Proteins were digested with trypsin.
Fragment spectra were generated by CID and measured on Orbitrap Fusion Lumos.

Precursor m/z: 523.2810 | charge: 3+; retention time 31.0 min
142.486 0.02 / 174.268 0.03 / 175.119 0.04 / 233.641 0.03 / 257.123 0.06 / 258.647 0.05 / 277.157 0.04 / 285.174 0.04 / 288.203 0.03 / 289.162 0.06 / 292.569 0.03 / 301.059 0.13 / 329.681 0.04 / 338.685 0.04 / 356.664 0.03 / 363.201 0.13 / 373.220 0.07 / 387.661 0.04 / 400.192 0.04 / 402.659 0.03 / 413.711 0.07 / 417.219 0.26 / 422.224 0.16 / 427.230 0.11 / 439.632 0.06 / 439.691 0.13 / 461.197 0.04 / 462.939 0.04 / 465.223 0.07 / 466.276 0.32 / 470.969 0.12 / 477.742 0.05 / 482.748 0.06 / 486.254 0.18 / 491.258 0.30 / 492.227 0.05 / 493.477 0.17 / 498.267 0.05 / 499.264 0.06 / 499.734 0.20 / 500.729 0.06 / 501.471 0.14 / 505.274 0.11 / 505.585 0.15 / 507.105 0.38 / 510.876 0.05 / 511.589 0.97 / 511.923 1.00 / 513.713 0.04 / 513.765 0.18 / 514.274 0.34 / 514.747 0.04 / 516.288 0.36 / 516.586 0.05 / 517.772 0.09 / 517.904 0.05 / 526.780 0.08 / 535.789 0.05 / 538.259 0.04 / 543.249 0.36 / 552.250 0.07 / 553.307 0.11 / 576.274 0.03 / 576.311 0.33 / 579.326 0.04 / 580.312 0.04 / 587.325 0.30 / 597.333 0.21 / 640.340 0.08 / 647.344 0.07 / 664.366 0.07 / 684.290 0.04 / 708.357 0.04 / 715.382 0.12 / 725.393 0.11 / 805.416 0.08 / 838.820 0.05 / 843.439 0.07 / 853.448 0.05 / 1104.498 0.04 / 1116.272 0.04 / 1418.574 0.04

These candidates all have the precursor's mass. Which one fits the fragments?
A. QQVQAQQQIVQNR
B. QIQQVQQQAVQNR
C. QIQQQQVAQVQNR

B, namely QIQQVQQQAVQNR. b and y ions with a match: 6 for A, 15 for B and 9 for C.

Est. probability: 99%
Peaks accounted for:
175.119: y1+
289.162: y2+
417.219: y3+
516.288: y4+
258.647: y4++
587.325: y5+
715.382: y6+
843.439: y7+
422.224: y7++
486.254: y8++
535.789: y9++
498.267: b4+
597.333: b5+
725.393: b6+
853.448: b7+
400.192: y3-NH3+
499.264: y4-NH3+
413.711: y7-NH3++
477.742: y8-NH3++
579.326: b5-H2O+
580.312: b5-NH3+
427.230: int QQAV